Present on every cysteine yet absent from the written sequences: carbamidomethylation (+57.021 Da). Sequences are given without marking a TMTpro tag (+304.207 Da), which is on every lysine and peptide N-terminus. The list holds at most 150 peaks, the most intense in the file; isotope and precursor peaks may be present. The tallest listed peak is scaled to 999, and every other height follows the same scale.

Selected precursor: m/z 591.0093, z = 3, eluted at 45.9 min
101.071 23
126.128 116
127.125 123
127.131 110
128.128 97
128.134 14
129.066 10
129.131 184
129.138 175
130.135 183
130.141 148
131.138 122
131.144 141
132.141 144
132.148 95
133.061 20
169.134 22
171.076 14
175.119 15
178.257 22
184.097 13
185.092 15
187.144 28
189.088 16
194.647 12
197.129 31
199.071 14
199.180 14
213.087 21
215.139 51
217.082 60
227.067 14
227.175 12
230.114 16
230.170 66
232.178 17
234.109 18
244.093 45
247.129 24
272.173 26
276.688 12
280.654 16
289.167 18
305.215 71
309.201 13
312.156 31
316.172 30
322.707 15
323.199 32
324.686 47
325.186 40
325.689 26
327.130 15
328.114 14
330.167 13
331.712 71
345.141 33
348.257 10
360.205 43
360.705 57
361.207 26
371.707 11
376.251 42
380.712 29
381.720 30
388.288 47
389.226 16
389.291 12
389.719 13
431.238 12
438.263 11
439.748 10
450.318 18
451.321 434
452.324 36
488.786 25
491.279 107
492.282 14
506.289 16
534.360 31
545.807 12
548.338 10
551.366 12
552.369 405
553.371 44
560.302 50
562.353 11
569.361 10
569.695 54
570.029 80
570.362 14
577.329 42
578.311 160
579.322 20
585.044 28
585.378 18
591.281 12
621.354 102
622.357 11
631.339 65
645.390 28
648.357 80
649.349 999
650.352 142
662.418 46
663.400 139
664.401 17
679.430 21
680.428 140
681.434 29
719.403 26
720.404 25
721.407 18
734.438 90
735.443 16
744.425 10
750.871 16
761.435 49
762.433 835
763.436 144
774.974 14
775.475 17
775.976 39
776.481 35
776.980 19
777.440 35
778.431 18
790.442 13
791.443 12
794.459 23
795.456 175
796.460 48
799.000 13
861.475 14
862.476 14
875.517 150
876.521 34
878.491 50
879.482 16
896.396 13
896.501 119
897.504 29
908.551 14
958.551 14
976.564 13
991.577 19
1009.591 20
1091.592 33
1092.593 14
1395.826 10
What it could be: {"ADSAILTDQTK": "99%"}
Modified residues: only the fixed ones
Matched intensity: 80%
Bonds covered: 10 of 10
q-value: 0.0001
From protein: Protein unc-45 homolog B (Unc45b, Q8CGY6)
Position in protein: 640-650
Assigned peaks: b4 at 649.349, b5 at 762.433, y1 at 451.321, y2 at 552.369, tag reporter at 129.131, tag reporter at 130.135, tag reporter at 129.138, y4 at 795.456, b3 at 578.311, b6 at 875.517, tag reporter at 130.141, tag reporter at 132.141, b5 M+1 at 763.436, b4 M+1 at 650.352, tag reporter at 131.144, y3 at 680.428, y3-NH3 at 663.400, tag reporter at 127.125, tag reporter at 131.138, y5 at 896.501, tag reporter at 126.128, tag reporter at 127.131, b2 at 491.279, a4 at 621.354, tag reporter at 128.128, tag reporter at 132.148, a5 at 734.438, cleaved tag at 305.215, y3-H2O++ at 331.712, b4-H2O at 631.339, int TD at 217.082, int LT at 215.139, b3-H2O at 560.302, y5-H2O at 878.491, y4 M+1 at 796.460, y3-H2O at 662.418, int DQ at 244.093, y2 M+1 at 553.371, b1 at 376.251, y1 M+1 at 452.324, y4-H2O at 777.440, b6 M+1 at 876.521, int TDQ at 345.141, b8 at 1091.592, y2-H2O at 534.360, int LT-H2O at 197.129, int LTD-H2O at 312.156, y5 M+1 at 897.504, y3 M+1 at 681.434, int LT-CO at 187.144, Q immonium at 101.071, y6 at 1009.591, y6-H2O at 991.577, y4-NH3 at 778.431, y3-NH3 M+1 at 664.401, y4-H2O++ at 389.226, a5 M+1 at 735.443, y5-NH3 at 879.482, int TD-CO at 189.088, int QT at 230.114, int TDQ-H2O at 327.130, b7-H2O at 958.551, tag reporter at 128.134, int IL-CO at 199.180, b2 M+1 at 492.282, b8 M+1 at 1092.593, int TD-H2O at 199.071, int LTD at 330.167, y4-NH3++ at 389.719, b7 at 976.564, y2++ at 276.688, int IL at 227.175, a4 M+1 at 622.357, y5-H2O++ at 439.748, a1 at 348.257, b5-H2O at 744.425

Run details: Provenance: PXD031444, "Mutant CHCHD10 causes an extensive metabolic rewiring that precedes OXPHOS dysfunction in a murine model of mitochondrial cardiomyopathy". This sample is of Mus musculus origin. Recorded for this sample: material: heart. The digest was prepared with trypsin. Mass spectrometer: Orbitrap Fusion Lumos. Fragmentation method: HCD.